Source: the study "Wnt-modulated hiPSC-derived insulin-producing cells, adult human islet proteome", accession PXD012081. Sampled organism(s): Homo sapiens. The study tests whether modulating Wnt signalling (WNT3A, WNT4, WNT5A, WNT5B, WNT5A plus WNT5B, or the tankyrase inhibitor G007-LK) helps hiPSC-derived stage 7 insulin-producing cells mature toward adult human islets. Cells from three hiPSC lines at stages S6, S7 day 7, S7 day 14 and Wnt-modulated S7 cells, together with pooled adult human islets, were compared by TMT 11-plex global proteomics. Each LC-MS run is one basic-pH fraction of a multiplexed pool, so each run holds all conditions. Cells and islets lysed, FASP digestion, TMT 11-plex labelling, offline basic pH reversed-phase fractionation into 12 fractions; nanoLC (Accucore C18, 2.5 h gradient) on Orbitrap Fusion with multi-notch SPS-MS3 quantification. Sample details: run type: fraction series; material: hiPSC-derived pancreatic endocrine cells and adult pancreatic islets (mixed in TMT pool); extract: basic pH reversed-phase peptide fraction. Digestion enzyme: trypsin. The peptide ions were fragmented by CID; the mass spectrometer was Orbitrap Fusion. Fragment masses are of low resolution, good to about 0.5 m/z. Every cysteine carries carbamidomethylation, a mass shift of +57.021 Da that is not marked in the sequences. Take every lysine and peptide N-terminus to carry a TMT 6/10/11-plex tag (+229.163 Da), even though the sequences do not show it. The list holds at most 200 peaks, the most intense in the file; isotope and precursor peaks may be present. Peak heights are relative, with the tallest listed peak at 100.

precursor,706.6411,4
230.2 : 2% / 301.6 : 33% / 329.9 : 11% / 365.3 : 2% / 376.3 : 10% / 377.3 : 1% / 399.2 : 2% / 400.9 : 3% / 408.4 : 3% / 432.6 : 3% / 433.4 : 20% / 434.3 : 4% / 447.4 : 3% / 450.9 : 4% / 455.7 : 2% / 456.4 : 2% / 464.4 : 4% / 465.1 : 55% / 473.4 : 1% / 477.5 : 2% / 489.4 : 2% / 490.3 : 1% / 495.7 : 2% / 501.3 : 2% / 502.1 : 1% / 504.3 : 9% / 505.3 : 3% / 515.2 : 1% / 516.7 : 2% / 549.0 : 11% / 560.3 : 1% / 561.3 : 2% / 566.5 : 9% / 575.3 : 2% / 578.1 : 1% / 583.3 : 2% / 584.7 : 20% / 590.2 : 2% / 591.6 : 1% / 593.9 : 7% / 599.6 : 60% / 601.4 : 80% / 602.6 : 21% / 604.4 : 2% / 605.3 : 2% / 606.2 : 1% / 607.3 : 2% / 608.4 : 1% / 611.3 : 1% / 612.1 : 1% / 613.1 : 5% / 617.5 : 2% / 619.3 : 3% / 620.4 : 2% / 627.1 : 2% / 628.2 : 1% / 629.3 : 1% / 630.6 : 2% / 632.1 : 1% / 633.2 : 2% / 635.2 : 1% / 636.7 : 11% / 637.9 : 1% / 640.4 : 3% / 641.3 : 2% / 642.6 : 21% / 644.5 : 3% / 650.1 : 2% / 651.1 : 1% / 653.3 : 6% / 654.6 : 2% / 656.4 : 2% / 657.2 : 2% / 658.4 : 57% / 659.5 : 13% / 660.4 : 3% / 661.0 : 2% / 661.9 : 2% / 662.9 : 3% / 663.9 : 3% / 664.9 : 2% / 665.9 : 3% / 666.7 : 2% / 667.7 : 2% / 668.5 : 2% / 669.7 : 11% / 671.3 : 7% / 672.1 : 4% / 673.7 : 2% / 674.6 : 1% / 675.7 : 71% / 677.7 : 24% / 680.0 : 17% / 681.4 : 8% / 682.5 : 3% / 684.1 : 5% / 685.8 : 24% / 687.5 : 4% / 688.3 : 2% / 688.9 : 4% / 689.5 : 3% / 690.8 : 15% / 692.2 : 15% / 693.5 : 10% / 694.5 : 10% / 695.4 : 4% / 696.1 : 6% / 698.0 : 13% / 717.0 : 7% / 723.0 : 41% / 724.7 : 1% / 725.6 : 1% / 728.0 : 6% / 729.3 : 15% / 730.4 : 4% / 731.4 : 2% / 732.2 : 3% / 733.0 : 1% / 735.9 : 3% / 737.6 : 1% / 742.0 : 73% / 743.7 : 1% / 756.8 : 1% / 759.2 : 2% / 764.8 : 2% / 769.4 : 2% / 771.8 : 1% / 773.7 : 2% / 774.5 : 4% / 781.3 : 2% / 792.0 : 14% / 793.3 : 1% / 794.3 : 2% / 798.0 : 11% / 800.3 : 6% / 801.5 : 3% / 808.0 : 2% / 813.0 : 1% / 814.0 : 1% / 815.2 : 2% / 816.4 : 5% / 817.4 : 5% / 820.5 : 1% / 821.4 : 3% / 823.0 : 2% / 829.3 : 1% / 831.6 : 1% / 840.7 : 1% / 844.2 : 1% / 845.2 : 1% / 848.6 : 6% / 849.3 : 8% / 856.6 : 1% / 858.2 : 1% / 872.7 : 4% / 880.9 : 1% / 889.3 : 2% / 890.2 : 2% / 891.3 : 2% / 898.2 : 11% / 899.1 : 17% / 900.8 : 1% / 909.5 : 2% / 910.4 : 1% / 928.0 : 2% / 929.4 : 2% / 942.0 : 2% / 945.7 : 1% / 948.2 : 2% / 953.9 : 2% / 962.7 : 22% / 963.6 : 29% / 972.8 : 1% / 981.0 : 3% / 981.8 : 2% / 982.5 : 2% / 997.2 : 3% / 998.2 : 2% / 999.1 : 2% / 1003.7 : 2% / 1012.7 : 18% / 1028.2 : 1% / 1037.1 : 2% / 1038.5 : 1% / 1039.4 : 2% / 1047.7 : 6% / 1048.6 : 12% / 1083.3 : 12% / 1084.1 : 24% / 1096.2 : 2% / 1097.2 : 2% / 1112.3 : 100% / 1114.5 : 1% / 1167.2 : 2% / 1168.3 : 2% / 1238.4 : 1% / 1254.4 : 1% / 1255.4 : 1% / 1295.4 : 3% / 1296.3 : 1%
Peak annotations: 376.3 y1; 433.4 y2; 504.3 y3; 601.4 y4; 301.6 y4²⁺; 658.4 y5; 329.9 y5²⁺; 729.3 y6; 685.8 y12²⁺; 735.9 y13²⁺; 465.1 b6²⁺; 549.0 b8²⁺; 584.7 b9²⁺; 677.7 b11²⁺; 849.3 b14²⁺; 1012.7 b17²⁺; 1084.1 b19²⁺; 1112.3 b20²⁺; 377.3 y1+i; 434.3 y2+i; 505.3 y3+i; 659.5 y5+i; 730.4 y6+i
Possible peptides:
#1 RVENSIPAAGETQNVEVAAGPAGK (prob. 99%)
PTMs: only the fixed ones
Formula: C115[13C]8H205N33[15N]2O40
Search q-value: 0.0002
Source protein: Spliceosome associated factor 3, U4/U6 recycling protein (SART3, Q15020)
Protein positions: 646-669
Organism: Homo sapiens
Observed mass: 2822.535 Da